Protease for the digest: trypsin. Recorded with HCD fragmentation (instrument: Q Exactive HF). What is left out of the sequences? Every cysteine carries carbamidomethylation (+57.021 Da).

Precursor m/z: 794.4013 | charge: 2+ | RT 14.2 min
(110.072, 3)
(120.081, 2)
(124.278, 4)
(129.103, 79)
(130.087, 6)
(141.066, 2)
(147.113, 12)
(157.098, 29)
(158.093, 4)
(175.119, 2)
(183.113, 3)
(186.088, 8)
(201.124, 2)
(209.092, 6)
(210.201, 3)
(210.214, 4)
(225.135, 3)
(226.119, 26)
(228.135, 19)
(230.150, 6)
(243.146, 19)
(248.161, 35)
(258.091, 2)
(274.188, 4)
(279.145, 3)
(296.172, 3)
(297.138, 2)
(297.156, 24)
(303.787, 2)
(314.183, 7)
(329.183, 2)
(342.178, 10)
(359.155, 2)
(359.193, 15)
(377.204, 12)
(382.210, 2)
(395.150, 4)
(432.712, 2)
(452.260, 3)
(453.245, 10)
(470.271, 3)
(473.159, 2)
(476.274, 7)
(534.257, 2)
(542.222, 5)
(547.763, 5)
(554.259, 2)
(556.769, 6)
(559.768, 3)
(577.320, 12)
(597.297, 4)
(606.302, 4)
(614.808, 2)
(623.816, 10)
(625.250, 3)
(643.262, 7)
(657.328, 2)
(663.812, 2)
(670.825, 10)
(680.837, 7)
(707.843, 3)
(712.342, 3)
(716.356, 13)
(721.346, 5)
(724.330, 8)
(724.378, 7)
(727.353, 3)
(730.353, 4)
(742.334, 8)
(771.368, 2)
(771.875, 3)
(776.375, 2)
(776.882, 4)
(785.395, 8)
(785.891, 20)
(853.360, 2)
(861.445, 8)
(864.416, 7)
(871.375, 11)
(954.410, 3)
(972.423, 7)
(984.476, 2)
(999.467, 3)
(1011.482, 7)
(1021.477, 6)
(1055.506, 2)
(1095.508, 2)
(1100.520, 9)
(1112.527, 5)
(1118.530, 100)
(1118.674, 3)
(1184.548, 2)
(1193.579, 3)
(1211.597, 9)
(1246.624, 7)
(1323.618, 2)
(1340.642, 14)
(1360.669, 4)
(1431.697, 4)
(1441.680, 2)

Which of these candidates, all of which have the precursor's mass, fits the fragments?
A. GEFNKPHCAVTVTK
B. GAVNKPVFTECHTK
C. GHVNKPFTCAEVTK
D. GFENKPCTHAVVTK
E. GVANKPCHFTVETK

Answer: E

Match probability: 99%
Fragment ions: 110.072 (H immonium), 120.081 (F immonium), 129.103 (a2), 130.087 (y1-NH3), 147.113 (y1), 157.098 (b2), 158.093 (int. AN-CO), 183.113 (int. TV-H2O), 186.088 (int. AN), 201.124 (int. TV), 228.135 (b3), 230.150 (y2-H2O), 243.146 (int. NK), 248.161 (y2), 258.091 (int. PC), 314.183 (a4), 342.178 (b4), 359.193 (y3-H2O), 377.204 (y3), 395.150 (int. PCH), 432.712 (b8^2+), 452.260 (b5-H2O), 453.245 (b5-NH3), 470.271 (b5), 476.274 (y4), 542.222 (int. PCHF), 547.763 (b10-H2O^2+), 556.769 (b10^2+), 559.768 (y9^2+), 577.320 (y5), 597.297 (b11-H2O^2+), 606.302 (b11^2+), 614.808 (y10-H2O^2+), 623.816 (y10^2+), 643.262 (int. PCHFT), 670.825 (b12^2+), 680.837 (y11^2+), 707.843 (y12-NH3^2+), 712.342 (b13-H2O^2+), 716.356 (y12^2+), 721.346 (b13^2+), 727.353 (b7), 742.334 (int. PCHFTV), 785.395 (parent-H2O^2+), 785.891 (parent-NH3^2+), 861.445 (y7), 864.416 (b8), 1011.482 (b9), 1021.477 (y8), 1095.508 (b10-NH3), 1100.520 (y9-H2O), 1112.527 (b10), 1118.530 (y9), 1193.579 (b11-H2O), 1211.597 (b11), 1246.624 (y10), 1323.618 (b12-NH3), 1340.642 (b12), 1360.669 (y11), 1431.697 (y12), 1441.680 (b13)